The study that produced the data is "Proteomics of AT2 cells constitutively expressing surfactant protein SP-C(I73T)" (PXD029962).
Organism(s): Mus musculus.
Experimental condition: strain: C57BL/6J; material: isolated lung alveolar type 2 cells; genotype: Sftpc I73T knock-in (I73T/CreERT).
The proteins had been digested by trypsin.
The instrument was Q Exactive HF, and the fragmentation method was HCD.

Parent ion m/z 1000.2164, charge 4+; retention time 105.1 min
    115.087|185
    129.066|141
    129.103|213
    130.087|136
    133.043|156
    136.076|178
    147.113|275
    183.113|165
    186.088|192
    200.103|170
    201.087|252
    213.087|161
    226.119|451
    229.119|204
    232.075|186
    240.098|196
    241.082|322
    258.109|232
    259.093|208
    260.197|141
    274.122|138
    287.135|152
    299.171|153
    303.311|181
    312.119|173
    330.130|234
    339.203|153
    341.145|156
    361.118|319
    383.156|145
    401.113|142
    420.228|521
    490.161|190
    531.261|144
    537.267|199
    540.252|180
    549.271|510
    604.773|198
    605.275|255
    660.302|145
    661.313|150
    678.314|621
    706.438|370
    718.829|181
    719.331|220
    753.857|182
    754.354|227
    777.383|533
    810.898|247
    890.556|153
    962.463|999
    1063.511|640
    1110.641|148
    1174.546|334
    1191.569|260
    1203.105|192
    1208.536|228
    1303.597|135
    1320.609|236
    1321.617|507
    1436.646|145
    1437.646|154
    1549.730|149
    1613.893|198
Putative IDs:
* LDPQLQLHC[Carbamidomethyl]SDEIANLC[Carbamidomethyl]AEEAAAQEQTGQVEEC[Carbamidomethyl]LK (strong, 90%)
Calculated monoisotopic mass: 3996.8139 Da
Precursor mass error: +5.6 ppm
Explained intensity: 69%
Cleavages seen: 13 of 34
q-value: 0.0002
From protein: Golgi apparatus protein 1 (Glg1, Q61543)
Location: 997-1031
Species: Mus musculus
Annotation: y8 = 962.463, y9 = 1063.511, y5 = 678.314, y6 = 777.383, y3 = 420.228, y4 = 549.271, internal PQ = 226.119, internal EE-H2O = 241.082, internal C[Carbamidomethyl]AE = 361.118, y1 = 147.113, y10 = 1191.569, internal AE = 201.087, y11 = 1320.609, internal AEE = 330.130, internal QE = 258.109, b12++ 13C = 719.331, y1-H2O = 129.103, internal EE = 259.093, b2 = 229.119, internal QE-H2O = 240.098, internal AN = 186.088, internal C[Carbamidomethyl]AEE = 490.161, internal C[Carbamidomethyl]A = 232.075, b12++ = 718.829, internal AEE-H2O = 312.119, internal AQ = 200.103, internal DP = 213.087, immonium C(cam) = 133.043, internal DPQ = 341.145, b12 13C = 1437.646, internal IAN = 299.171, internal PQL = 339.203, internal QTG = 287.135, b13 = 1549.730, y5-H2O = 660.302, b12 = 1436.646, y4-H2O = 531.261, y2 = 260.197, internal LC[Carbamidomethyl] = 274.122, y1-NH3 = 130.087, y11-NH3 = 1303.597